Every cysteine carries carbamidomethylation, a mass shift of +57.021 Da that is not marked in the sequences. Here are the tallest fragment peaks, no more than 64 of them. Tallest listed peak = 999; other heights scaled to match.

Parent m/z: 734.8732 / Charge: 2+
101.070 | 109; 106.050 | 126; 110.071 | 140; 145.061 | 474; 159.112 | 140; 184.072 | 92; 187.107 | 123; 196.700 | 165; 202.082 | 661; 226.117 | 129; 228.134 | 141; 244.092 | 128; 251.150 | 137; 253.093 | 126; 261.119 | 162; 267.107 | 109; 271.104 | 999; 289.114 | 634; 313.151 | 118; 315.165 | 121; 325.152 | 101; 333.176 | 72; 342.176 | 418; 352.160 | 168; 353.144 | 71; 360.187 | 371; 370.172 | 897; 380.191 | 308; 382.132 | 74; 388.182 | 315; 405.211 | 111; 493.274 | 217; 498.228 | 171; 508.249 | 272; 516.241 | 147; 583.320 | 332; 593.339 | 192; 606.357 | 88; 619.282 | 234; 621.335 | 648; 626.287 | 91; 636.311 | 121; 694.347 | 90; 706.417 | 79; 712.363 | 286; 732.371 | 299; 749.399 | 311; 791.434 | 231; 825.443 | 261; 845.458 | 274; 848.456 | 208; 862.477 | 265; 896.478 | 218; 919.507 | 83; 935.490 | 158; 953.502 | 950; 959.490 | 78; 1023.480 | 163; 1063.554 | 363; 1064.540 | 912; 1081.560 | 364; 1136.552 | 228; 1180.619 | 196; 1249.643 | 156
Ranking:
#1 SGGSVQGAIEHLLGGS (confident, 99%)
Modifications: none
Monoisotopic mass: 1467.7318 Da
Error: +0.1 ppm
Intensity explained: 68%
Bonds covered: 13 of 15
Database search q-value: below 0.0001
Taxon: Sordaria macrospora
Precursor neutral mass: 1467.732 Da
Assignments:
101.070	immonium Q
106.050	y1
110.071	immonium H
145.061	b2
159.112	internal SV-CO
184.072	b3-H2O
187.107	internal SV
202.082	b3
228.134	internal VQ
251.150	internal HL
261.119	a4
267.107	internal EH
271.104	b4-H2O
289.114	b4
315.165	y4-H2O
333.176	y4
360.187	a5
370.172	b5-H2O
380.191	internal IEH
388.182	b5
493.274	internal IEHL
498.228	b6-H2O
516.241	b6
583.320	y6
626.287	b8-H2O
694.347	y7-H2O
712.363	y7
825.443	y8
896.478	y9
935.490	y10-H2O
953.502	y10
1023.480	b11
1063.554	y11-H2O
1064.540	y11-NH3
1081.560	y11
1180.619	y12
1249.643	b13

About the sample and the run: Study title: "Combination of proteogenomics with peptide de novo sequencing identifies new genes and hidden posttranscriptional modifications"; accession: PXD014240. The sample under study is from Sordaria macrospora. The sample: strain: R19027 (wild type); genotype: wild type; genome: PRJNA391581; material: mycelium; time: 7 days; medium: BMM liquid medium; method: trypsin digestion, pH 8. Enzyme used for proteolysis: trypsin.